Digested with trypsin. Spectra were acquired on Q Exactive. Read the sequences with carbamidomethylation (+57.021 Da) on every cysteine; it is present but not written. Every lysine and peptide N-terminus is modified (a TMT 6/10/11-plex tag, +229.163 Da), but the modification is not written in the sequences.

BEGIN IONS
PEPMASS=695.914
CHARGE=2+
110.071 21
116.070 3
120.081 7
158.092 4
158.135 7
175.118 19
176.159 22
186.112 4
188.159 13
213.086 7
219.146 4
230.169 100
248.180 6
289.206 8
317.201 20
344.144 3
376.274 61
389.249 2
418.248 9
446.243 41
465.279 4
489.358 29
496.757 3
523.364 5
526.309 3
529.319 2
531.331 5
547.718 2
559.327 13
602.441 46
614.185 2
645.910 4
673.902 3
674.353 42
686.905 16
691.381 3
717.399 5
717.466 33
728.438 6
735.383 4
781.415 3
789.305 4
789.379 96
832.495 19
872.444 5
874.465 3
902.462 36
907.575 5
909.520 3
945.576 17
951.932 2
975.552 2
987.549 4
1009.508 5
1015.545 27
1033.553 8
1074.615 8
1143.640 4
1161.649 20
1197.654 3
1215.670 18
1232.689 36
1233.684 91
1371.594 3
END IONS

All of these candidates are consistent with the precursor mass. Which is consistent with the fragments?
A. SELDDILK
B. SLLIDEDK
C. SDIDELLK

A fits best. The number of matched b and y ions is 14 for A, 5 for B and 8 for C.

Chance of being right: 99%
Assignments: 376.274 -> y1 | 489.358 -> y2 | 602.441 -> y3 | 717.466 -> y4 | 832.495 -> y5 | 945.576 -> y6 | 1074.615 -> y7 | 317.201 -> b1 | 446.243 -> b2 | 559.327 -> b3 | 674.353 -> b4 | 789.379 -> b5 | 902.462 -> b6 | 1015.545 -> b7 | 289.206 -> a1 | 418.248 -> a2 | 531.331 -> a3 | 874.465 -> a6 | 987.549 -> a7 | 686.905 -> prec-H2O 2+ | 344.144 -> internal-LDD | 230.169 -> tag ion